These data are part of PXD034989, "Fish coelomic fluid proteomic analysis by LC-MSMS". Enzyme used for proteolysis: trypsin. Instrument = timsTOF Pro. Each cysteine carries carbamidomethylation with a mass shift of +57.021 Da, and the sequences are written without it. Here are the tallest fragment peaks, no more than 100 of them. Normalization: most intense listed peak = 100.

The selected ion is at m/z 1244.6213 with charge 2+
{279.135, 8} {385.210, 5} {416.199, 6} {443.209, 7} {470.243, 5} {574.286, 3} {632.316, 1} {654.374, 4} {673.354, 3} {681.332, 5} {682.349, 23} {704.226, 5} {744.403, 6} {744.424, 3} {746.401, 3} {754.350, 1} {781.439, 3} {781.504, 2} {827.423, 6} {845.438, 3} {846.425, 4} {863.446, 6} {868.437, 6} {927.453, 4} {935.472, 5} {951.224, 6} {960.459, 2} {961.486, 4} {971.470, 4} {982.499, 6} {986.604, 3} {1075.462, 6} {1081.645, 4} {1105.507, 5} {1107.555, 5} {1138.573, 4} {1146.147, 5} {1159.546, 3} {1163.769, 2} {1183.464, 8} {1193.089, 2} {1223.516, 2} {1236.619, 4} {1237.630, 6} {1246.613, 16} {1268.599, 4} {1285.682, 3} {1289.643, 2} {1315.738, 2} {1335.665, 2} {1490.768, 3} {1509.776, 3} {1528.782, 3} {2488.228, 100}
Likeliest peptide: LSMIEVATDGSVFGVNSVGSVYTR
P(correct): 90%
Modifications: none; Elemental formula: C108H174N28O37S; Calculated mass: 2487.2315 Da; Residues whose order the peaks leave open: L1-E5, G10-F13, G14-V15, S17-V18, G19-R24
Fragment ions:
2488.228 → precursor
682.349 → y6
868.437 → y8
744.403 → b7
827.423 → b8-H2O
982.499 → y9
1268.599 → y12-NH3
1138.573 → y11
574.286 → b5
673.354 → b6
845.438 → b8
1528.782 → y15
960.459 → b9